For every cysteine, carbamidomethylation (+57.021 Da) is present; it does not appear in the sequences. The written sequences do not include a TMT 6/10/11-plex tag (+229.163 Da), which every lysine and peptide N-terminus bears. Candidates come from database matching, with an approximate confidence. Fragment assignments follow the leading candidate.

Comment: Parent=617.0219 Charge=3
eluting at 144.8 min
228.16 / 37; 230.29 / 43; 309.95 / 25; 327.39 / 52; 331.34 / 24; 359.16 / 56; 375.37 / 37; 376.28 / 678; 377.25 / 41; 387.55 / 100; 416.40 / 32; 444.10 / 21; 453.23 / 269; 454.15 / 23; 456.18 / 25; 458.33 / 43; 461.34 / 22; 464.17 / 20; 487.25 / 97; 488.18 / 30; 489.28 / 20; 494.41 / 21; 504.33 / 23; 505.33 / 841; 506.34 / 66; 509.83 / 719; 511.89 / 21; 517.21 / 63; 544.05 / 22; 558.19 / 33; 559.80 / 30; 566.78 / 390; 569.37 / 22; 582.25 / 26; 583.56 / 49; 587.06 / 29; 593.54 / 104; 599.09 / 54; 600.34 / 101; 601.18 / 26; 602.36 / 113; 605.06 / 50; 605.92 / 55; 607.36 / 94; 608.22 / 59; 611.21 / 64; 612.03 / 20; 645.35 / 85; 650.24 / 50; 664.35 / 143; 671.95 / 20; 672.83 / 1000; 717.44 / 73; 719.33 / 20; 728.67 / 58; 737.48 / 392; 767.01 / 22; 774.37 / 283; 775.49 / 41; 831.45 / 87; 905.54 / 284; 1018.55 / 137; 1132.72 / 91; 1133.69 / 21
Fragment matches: y1 376.28, y1 13C 377.25, b6(2+) 453.23, y2-H2O 487.25, y2-H2O 13C 488.18, y2 505.33, y2 13C 506.34, b7(2+) 509.83, b3 517.21, b8(2+) 566.78, y3-H2O 600.34, y3-H2O 13C 601.18, b9-H2O(2+) 607.36, b4 645.35, b10-H2O(2+) or b10-NH3(2+) 664.35, b10(2+) 672.83, y4 717.44, b11(2+) 737.48, y11(2+) 767.01, b5 774.37, b5 13C 775.49, y5 831.45, b6 905.54, b7 1018.55, b8 1132.72, b8 13C 1133.69
Call: SSLQEMLNVLEK
Conf.: 0.99
Formula: C75[13C]8H143N17[15N]2O25S | Calculated monoisotopic mass: 1848.0432 Da | Error: +0.3 ppm | Matched intensity: 80% | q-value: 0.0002 | Protein: Vacuolar-sorting protein 54 (PAPYR_1858, A0ABQ8URH0) | Residues: 1310-1321 | Observed mass: 1848.044 Da | Order taken from the database: S2-L3, V9-L10

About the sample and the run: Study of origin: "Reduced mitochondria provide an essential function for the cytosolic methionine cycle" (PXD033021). Sample from Paratrimastix pyriformis. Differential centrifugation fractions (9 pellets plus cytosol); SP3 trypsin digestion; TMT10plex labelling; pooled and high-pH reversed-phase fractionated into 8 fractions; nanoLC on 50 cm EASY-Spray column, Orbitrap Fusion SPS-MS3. Recorded for this sample: material: cells; tmt channels: differential centrifugation subcellular fractions (LOPIT). The enzyme used for digestion was trypsin. MS instrument: Orbitrap Fusion | fragmentation: CID. Fragment masses are of low resolution, good to about 0.5 m/z.